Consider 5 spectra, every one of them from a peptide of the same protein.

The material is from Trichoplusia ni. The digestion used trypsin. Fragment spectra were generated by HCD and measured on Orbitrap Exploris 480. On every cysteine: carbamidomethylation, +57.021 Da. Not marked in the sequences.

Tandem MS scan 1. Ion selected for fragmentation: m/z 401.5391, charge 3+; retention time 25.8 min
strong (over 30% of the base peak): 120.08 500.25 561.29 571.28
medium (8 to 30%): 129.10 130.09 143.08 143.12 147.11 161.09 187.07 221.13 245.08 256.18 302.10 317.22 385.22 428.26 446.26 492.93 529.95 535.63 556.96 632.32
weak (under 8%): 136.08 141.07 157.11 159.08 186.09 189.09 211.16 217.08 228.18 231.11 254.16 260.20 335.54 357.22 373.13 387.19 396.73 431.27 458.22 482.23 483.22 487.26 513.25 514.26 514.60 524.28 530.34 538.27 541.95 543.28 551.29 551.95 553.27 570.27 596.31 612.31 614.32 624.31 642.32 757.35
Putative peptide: RVEDAADEGIK (0.99)
Ion assignments:
| m/z | ion |
|---|---|
| 147.11 | y1 |
| 260.20 | y2 |
| 317.22 | y3 |
| 446.26 | y4 |
| 561.29 | y5 |
| 632.32 | y6 |
| 256.18 | b2 |
| 385.22 | b3 |
| 500.25 | b4 |
| 571.28 | b5 |
| 642.32 | b6 |
| 757.35 | b7 |
| 129.10 | y1-H2O |
| 130.09 | y1-NH3 |
| 614.32 | y6-H2O |
| 120.08 | b2-NH3²⁺ |
| 482.23 | b4-H2O |
| 483.22 | b4-NH3 |
| 553.27 | b5-H2O |
| 624.31 | b6-H2O |
| 228.18 | a2 |
| 357.22 | a3 |
| 143.08 | internal-AA |
| 159.08 | internal-DA-CO |
| 187.07 | internal-DA |
| 217.08 | internal-ED-CO |
| 245.08 | internal-ED |
| 302.10 | internal-DEG |
| 373.13 | internal-DAAD |

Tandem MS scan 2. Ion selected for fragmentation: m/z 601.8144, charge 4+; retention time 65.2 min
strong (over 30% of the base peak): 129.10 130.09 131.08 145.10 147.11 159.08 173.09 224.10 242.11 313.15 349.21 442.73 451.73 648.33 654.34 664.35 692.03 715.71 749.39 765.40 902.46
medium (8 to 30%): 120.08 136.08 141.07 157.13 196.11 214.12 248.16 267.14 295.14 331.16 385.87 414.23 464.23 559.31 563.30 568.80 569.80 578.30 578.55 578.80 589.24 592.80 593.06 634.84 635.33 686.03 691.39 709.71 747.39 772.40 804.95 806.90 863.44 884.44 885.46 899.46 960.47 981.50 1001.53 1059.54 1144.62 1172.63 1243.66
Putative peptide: GTTAIGTARDTVASTVHTTVDTTK (0.99)
Ion assignments:
| m/z | ion |
|---|---|
| 147.11 | y1 |
| 248.16 | y2 |
| 349.21 | y3 |
| 464.23 | y4 |
| 563.30 | y5 |
| 664.35 | y6 |
| 765.40 | y7 |
| 902.46 | y8 |
| 451.73 | y8²⁺ |
| 1001.53 | y9 |
| 635.33 | y18³⁺ |
| 654.34 | y19³⁺ |
| 692.03 | y20³⁺ |
| 715.71 | y21³⁺ |
| 749.39 | y22³⁺ |
| 159.08 | b2 |
| 331.16 | b4 |
| 129.10 | y1-H2O |
| 130.09 | y1-NH3 |
| 747.39 | y7-H2O |
| 884.44 | y8-H2O |
| 442.73 | y8-H2O²⁺ |
| 141.07 | b2-H2O |
| 242.11 | b3-H2O |
| 313.15 | b4-H2O |
| 131.08 | a2 |
| 145.10 | internal-TA-CO |
| 173.09 | internal-TA |

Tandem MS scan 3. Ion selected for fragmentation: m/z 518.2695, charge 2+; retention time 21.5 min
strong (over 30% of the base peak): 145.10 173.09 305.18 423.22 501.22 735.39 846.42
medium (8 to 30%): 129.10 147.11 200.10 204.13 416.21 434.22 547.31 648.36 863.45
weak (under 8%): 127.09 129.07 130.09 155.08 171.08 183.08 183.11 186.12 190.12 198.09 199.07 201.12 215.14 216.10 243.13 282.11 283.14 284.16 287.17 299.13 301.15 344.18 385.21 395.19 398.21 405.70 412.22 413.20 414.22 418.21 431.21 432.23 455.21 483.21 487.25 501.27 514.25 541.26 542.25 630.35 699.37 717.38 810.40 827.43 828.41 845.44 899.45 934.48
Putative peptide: TAQSTLETGK (0.99)
Ion assignments:
| m/z | ion |
|---|---|
| 147.11 | y1 |
| 204.13 | y2 |
| 305.18 | y3 |
| 434.22 | y4 |
| 547.31 | y5 |
| 648.36 | y6 |
| 735.39 | y7 |
| 863.45 | y8 |
| 432.23 | y8²⁺ |
| 934.48 | y9 |
| 173.09 | b2 |
| 301.15 | b3 |
| 129.10 | y1-H2O |
| 130.09 | y1-NH3 |
| 186.12 | y2-H2O |
| 287.17 | y3-H2O |
| 416.21 | y4-H2O |
| 630.35 | y6-H2O |
| 717.38 | y7-H2O |
| 845.44 | y8-H2O |
| 846.42 | y8-NH3 |
| 423.22 | y8-H2O²⁺ |
| 155.08 | b2-H2O |
| 283.14 | b3-H2O |
| 145.10 | a2 |
| 198.09 | internal-QS-H2O |
| 200.10 | internal-AQ |
| 215.14 | internal-TL |
| 216.10 | internal-QS |
| 243.13 | internal-LE |
| 344.18 | internal-TLE |
| 431.21 | internal-STLE |

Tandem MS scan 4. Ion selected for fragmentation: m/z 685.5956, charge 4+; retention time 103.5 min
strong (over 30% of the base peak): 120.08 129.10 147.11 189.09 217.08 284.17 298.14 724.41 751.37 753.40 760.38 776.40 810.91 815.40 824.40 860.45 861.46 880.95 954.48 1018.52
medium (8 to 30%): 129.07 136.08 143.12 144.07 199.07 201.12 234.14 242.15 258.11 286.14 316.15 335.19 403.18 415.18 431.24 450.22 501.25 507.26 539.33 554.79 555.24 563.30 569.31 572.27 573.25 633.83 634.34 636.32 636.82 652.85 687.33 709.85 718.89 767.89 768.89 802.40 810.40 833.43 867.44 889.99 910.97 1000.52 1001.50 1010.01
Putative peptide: DTVSSTIQSTVDTTQRVAQSAIDTSK (0.99)
Ion assignments:
| m/z | ion |
|---|---|
| 147.11 | y1 |
| 234.14 | y2 |
| 335.19 | y3 |
| 450.22 | y4 |
| 563.30 | y5 |
| 634.34 | y6 |
| 753.40 | y14²⁺ |
| 810.91 | y15²⁺ |
| 860.45 | y16²⁺ |
| 910.97 | y17²⁺ |
| 954.48 | y18²⁺ |
| 1018.52 | y19²⁺ |
| 217.08 | b2 |
| 316.15 | b3 |
| 403.18 | b4 |
| 1010.01 | b19²⁺ |
| 129.10 | y1-H2O |
| 802.40 | y15-NH3²⁺ |
| 199.07 | b2-H2O |
| 298.14 | b3-H2O |
| 573.25 | b6-H2O |
| 1001.50 | b19-NH3²⁺ |
| 189.09 | a2 |

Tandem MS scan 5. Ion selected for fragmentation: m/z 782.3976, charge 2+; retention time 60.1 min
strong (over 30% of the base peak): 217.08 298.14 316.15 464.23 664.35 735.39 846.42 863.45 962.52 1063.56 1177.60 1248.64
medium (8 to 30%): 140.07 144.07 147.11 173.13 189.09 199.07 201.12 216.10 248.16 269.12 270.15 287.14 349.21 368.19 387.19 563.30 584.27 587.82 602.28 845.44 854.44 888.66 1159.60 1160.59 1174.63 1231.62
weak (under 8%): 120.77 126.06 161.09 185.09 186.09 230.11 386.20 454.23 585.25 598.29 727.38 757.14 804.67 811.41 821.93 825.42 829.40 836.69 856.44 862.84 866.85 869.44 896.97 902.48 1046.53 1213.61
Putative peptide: DTVANTVQATVDTTK (0.99)
Ion assignments:
| m/z | ion |
|---|---|
| 147.11 | y1 |
| 248.16 | y2 |
| 349.21 | y3 |
| 464.23 | y4 |
| 563.30 | y5 |
| 664.35 | y6 |
| 735.39 | y7 |
| 368.19 | y7²⁺ |
| 863.45 | y8 |
| 962.52 | y9 |
| 1063.56 | y10 |
| 1177.60 | y11 |
| 1248.64 | y12 |
| 217.08 | b2 |
| 316.15 | b3 |
| 387.19 | b4 |
| 602.28 | b6 |
| 829.40 | b8 |
| 845.44 | y8-H2O |
| 846.42 | y8-NH3 |
| 1046.53 | y10-NH3 |
| 1159.60 | y11-H2O |
| 1160.59 | y11-NH3 |
| 1231.62 | y12-NH3 |
| 199.07 | b2-H2O |
| 298.14 | b3-H2O |
| 584.27 | b6-H2O |
| 585.25 | b6-NH3 |
| 189.09 | a2 |
| 173.13 | internal-TV-CO |
| 186.09 | internal-AN |
| 201.12 | internal-TV |
| 216.10 | internal-NT |
| 269.12 | internal-ANT-H2O |
| 287.14 | internal-ANT |
| 386.20 | internal-TVAN |

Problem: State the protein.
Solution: Perilipin-4-like isoform X1 (LOC113502218, A0A7E5WFK9).

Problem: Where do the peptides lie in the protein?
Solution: DTVSSTIQSTVDTTQRVAQSAIDTSK (134-159), TAQSTLETGK (245-254), GTTAIGTARDTVASTVHTTVDTTK (579-602), DTVANTVQATVDTTK (716-730), RVEDAADEGIK (1053-1063).

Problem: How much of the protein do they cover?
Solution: 8%, that is 86 of 1115 residues.